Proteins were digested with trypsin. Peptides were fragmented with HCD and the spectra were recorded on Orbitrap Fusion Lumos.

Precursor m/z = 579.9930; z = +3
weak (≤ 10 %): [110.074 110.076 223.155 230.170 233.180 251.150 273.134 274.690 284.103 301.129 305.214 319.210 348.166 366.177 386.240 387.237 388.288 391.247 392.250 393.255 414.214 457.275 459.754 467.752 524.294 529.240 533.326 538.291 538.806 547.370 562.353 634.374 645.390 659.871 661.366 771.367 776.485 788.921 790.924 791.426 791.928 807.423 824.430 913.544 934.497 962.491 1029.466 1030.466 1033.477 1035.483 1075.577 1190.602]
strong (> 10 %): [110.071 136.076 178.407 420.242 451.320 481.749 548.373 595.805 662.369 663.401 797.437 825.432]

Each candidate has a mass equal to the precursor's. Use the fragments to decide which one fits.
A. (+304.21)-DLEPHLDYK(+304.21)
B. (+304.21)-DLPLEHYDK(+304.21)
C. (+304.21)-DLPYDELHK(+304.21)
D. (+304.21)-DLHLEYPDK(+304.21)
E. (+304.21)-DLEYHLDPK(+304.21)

The answer is E. Count the b and y ions that match: 6 for A, 4 for B, 4 for C, 7 for D and 19 for E.

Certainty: 99%
Fragment assignments: {"451.320": "y1", "548.373": "y2", "274.690": "y2++", "663.401": "y3", "776.485": "y4", "913.544": "y5", "457.275": "y5++", "538.806": "y6++", "659.871": "y8++", "420.242": "b1", "533.326": "b2", "662.369": "b3", "825.432": "b4", "962.491": "b5", "481.749": "b5++", "1075.577": "b6", "538.291": "b6++", "1190.602": "b7", "595.805": "b7++", "645.390": "y3-H2O", "807.423": "b4-H2O", "392.250": "a1", "634.374": "a3", "797.437": "a4", "934.497": "a5", "223.155": "int HL-CO", "251.150": "int HL", "273.134": "int YH-CO", "301.129": "int YH", "366.177": "int HLD", "414.214": "int YHL", "529.240": "int YHLD", "110.071": "imm. H", "136.076": "imm. Y", "305.214": "intact tag"}